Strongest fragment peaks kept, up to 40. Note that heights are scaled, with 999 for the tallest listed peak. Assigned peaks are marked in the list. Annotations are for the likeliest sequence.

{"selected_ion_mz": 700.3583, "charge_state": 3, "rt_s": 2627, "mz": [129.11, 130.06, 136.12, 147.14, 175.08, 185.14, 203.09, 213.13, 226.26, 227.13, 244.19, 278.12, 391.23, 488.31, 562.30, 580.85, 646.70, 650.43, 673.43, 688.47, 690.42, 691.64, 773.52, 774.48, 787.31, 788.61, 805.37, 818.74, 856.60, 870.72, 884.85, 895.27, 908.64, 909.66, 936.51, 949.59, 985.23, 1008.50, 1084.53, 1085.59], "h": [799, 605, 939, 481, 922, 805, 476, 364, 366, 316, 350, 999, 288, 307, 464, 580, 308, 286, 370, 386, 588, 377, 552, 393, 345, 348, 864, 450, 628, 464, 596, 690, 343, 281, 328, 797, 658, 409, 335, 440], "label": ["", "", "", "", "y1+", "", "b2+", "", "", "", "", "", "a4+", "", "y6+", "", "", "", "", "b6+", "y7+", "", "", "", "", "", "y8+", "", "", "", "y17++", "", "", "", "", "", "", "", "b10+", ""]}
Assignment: MAESLRIPEGPIDQGTATGR
Probability: 0.90
Lower-ranked matches: none
Calculated monoisotopic mass: 2098.0477 Da | Error: +2.6 ppm | Matched intensity: 24% | Bond coverage: 8 of 19 | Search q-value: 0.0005 | Protein: Alpha-(1,6)-fucosyltransferase (Fut8, Q9WTS2) | Location: 63-82 | Taxon: Mus musculus | Observed mass: 2098.053 Da | Residues whose order the peaks leave open: M1-A2, S4-R6, I7-G10, P11-I12, G15-G19

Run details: This sample is of Mus musculus origin. Sample details: strain: Swiss; material: brain synaptic membrane fraction; time: postnatal day 15; extract: immunoprecipitation, on-bead tryptic digest. Enzymatic digestion was performed using trypsin. Measured on Orbitrap Fusion Lumos (HCD). Fragment m/z values are accurate only to about 0.5.